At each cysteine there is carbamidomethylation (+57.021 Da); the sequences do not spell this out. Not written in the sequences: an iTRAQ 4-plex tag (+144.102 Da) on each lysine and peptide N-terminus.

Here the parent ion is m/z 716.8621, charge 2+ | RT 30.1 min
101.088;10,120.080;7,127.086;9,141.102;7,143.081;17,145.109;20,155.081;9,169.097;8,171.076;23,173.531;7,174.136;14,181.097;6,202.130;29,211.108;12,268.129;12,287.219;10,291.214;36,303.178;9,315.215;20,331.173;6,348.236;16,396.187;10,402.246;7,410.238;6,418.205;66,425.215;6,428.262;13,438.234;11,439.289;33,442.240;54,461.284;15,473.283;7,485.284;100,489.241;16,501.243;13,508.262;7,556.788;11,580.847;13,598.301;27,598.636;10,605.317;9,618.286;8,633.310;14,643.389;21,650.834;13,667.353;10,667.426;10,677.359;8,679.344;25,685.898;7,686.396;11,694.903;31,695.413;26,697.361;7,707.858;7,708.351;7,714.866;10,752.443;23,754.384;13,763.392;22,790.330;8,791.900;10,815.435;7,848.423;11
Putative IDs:
#1 ASDAEGDVAALNR	near certain
Modified residues: only the fixed ones; Monoisotopic mass: 1431.7076 Da; Precursor mass error: +1.4 ppm; Matched intensity: 18%; Organism: Homo sapiens; Measured neutral mass: 1431.710 Da; Residues whose order the peaks leave open: A1-S2, G6-D7, V8-A9, L11-R13
Peak identities:
ion	m/z
y3 +LNR	402.246
y4 +A	473.283
y6 +VA	643.389
y8 +GD	815.435
y10++ +AE	508.262
b2 +AS	303.178
b3 +D	418.205
b4 +A	489.241
b5 +E	618.286
b7 +GD	790.330
p-H2O++	707.858
p-NH3++	708.351
intact tag	145.109

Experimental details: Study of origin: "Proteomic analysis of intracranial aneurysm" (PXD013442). The sample under study is from Homo sapiens. Experimental condition: material: brain vessel tissue; groups in itraq mix: control and three intracranial aneurysm subgroups (pooled). Digestion enzyme: trypsin. The instrument was LTQ Orbitrap, and the fragmentation method was HCD.